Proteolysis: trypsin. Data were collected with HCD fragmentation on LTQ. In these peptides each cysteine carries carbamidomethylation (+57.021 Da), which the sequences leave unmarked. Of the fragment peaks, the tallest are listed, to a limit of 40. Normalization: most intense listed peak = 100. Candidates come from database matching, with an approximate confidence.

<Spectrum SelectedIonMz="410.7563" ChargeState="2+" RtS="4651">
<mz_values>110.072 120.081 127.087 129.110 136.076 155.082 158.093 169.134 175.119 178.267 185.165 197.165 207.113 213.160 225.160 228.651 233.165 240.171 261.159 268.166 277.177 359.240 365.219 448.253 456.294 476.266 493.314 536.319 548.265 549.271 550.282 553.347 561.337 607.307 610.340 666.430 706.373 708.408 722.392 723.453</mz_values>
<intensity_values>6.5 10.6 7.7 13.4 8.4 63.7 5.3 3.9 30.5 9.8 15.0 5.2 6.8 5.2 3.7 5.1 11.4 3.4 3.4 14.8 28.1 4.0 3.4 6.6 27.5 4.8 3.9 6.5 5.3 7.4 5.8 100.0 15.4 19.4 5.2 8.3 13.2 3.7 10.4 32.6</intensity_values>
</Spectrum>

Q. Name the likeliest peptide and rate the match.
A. PGLPPLAR
Confidence: secure

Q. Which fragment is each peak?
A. {"127.087": "a_2", "155.082": "b_2", "158.093": "y_1-NH3", "175.119": "y_1", "228.651": "y_4^2", "240.171": "a_3", "268.166": "b_3", "277.177": "y_5^2", "359.240": "y_3", "365.219": "b_4", "456.294": "y_4", "536.319": "y_5-NH3", "553.347": "y_5", "666.430": "y_6", "723.453": "y_7"}

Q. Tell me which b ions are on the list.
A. b2, b3 and b4.

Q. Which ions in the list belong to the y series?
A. y1, y3, y4, y5, y6 and y7.